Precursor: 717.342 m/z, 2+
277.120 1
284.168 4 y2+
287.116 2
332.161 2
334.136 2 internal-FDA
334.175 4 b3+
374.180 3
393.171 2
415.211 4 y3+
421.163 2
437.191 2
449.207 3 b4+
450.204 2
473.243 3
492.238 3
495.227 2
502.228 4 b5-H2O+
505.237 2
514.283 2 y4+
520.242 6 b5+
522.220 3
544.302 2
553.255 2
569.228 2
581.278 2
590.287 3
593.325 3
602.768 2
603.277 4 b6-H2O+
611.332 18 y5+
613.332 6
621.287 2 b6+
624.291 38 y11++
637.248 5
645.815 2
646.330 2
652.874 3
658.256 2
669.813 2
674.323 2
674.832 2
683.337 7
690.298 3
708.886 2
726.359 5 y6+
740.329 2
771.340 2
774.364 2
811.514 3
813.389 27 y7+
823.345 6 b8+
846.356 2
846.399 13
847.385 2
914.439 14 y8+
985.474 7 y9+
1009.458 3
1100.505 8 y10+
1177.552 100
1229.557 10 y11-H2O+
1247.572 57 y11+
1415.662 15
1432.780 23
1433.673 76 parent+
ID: SVFDATSDPVMHK [0.99]
Bonds covered: 10 of 12 | Organism: Saccharomyces cerevisiae | Measured neutral mass: 1432.669 Da | Order not fixed by the main ion series: S1-V2, H12-K13

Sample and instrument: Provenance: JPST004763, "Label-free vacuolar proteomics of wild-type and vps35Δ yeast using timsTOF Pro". The specimen is from Saccharomyces cerevisiae. Sample details: strain: BY4741; material: isolated vacuoles; genotype: vps35 deletion; time: stationary phase. Proteins were subjected to digestion with trypsin. MS/MS acquired on timsTOF Pro.